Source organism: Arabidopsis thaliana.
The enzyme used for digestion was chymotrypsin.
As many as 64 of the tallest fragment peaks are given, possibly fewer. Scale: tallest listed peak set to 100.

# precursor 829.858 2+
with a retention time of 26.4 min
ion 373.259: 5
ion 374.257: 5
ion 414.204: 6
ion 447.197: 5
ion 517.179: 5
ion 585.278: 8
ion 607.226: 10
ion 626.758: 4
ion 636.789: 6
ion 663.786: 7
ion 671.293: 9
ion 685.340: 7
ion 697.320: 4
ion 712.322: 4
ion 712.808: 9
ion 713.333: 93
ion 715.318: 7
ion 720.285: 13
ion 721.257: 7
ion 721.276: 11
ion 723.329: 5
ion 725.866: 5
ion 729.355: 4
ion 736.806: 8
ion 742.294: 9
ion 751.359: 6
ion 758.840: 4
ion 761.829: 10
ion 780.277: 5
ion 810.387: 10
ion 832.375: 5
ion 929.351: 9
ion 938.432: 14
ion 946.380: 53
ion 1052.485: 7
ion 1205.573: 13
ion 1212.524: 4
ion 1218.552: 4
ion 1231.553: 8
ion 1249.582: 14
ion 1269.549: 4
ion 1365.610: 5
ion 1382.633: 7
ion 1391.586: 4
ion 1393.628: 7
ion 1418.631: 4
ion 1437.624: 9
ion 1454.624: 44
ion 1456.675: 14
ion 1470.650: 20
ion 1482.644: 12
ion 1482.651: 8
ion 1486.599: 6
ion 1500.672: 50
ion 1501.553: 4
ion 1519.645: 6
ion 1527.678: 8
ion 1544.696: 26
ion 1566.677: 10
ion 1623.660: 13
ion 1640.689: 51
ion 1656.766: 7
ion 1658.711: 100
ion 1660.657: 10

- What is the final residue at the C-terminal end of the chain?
  It is tryptophan (W).

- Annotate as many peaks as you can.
  447.197 is y4, 607.226 is y5, 721.276 is y6, 946.380 is y8, 414.204 is b4, 585.278 is b6, 713.333 is b7, 810.387 is b8, 938.432 is b9, 1052.485 is b10, 1212.524 is b11, 1269.549 is b12, 663.786 is b13++, 1454.624 is b14, 929.351 is y8-NH3, 626.758 is b12-NH3++, 685.340 is a7, 1658.711 is prec

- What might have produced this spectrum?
  1. GARENGQPQNC(cam)GGQW, probability 99%

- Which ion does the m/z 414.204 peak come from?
  The signal at m/z 414.204 corresponds to b4, namely the first 4 residues (GARE), charge 1+.

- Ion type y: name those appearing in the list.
  y4, y5, y6 and y8.